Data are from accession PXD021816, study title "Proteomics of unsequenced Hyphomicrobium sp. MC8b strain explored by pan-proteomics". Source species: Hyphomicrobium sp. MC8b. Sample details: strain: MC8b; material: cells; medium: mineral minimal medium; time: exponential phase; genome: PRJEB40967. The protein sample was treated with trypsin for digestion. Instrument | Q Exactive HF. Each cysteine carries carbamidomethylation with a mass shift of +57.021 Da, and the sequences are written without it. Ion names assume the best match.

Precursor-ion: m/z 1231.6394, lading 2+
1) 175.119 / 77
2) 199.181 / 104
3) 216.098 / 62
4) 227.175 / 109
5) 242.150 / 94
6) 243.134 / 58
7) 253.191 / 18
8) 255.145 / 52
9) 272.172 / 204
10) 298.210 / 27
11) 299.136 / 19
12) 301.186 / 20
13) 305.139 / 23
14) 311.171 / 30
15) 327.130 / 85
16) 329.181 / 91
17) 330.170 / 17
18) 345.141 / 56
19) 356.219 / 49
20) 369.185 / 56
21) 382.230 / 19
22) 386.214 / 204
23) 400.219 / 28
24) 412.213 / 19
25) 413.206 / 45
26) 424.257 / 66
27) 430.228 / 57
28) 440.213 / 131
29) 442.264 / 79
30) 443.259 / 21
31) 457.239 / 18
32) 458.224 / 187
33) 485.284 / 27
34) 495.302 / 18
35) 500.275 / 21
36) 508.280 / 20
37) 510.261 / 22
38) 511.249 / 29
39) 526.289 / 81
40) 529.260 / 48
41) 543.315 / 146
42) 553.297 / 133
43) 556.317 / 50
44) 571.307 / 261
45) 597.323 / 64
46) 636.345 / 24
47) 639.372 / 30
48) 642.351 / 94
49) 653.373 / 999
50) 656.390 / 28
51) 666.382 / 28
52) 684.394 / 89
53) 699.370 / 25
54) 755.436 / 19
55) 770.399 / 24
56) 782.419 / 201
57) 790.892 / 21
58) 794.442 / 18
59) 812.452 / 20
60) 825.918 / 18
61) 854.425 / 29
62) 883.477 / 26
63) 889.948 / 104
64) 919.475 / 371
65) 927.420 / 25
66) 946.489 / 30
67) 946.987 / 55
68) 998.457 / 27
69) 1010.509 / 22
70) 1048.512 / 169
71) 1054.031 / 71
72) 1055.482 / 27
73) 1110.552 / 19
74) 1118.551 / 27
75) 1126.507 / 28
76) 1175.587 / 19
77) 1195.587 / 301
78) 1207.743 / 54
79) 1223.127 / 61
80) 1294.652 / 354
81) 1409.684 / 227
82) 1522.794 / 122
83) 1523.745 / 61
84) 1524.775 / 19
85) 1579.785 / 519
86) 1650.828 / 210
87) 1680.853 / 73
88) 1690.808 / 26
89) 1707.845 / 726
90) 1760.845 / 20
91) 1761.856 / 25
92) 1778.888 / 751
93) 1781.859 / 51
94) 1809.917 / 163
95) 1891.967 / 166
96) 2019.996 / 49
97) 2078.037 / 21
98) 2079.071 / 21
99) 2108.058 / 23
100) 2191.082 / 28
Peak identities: no assignments
First choice: unidentified
Measured neutral mass: 2461.264 Da